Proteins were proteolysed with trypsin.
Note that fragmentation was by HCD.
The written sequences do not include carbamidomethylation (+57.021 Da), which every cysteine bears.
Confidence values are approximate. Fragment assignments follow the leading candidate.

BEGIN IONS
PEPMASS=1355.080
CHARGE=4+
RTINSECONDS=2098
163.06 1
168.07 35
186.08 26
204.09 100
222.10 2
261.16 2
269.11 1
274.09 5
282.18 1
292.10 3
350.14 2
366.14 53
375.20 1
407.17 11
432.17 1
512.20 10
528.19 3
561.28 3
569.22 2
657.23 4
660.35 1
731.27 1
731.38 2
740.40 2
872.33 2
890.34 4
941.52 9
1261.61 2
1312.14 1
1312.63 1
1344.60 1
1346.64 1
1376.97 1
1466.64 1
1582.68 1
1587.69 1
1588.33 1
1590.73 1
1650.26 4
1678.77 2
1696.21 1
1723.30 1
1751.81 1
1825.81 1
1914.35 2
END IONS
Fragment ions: {"204.09": "HexNAc oxonium", "366.14": "HexHexNAc oxonium", "168.07": "HexNAc-2H2O oxonium", "186.08": "HexNAc-H2O oxonium", "512.20": "HexHexNAcFuc oxonium", "941.52": "y9", "1650.26": "Y1++", "890.34": "b7", "561.28": "y5", "528.19": "Hex2HexNAc oxonium", "731.38": "y7", "261.16": "y3", "872.33": "b7-H2O", "269.11": "b2", "660.35": "y6", "375.20": "y4", "1751.81": "Y2++", "432.17": "b3", "282.18": "PIA internal"}
Matches:
- MHYDQSQPPYYNVTAM(ox)NVPIAVWNGGK with an N-glycan of about 2321 Da, composition not settled | probable